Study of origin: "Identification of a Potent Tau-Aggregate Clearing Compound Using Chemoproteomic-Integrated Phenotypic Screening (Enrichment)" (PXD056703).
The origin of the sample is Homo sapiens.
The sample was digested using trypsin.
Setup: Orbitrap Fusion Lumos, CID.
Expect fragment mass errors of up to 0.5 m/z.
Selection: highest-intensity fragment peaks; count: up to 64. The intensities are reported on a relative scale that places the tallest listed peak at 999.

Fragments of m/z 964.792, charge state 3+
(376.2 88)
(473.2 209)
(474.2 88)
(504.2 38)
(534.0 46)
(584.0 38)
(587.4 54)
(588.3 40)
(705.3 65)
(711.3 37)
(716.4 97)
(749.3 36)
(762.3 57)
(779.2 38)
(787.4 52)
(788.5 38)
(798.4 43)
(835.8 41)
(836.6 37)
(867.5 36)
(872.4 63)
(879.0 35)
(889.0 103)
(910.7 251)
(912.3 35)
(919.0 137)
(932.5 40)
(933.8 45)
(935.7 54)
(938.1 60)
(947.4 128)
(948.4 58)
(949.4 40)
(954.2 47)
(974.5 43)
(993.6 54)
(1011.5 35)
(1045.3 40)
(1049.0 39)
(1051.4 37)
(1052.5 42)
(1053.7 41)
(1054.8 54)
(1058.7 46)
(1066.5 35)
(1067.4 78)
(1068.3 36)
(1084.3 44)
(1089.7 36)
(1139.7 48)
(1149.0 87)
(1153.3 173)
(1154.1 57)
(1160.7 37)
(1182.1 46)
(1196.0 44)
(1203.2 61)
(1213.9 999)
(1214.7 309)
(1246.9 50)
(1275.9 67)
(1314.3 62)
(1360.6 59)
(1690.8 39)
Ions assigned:
ion	m/z
y1 +K[TMT6plex]	376.2
y2 +P	473.2
y3 +N	587.4
y4 +E	716.4
y5 +A	787.4
y15^2	867.5
b19^2	889.0
b24^2	1153.3
b8-18	711.3
y2 13C	474.2
Proposed peptide: EAGIAAESLGEMAESSGVSEEAAENPK[TMT6plex] - strong
Share of listed intensity explained: 18%
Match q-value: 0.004
Organism: Homo sapiens
Measured neutral mass: 2891.354 Da
Order taken from the database: E1-M12, A13-S19, E20-A22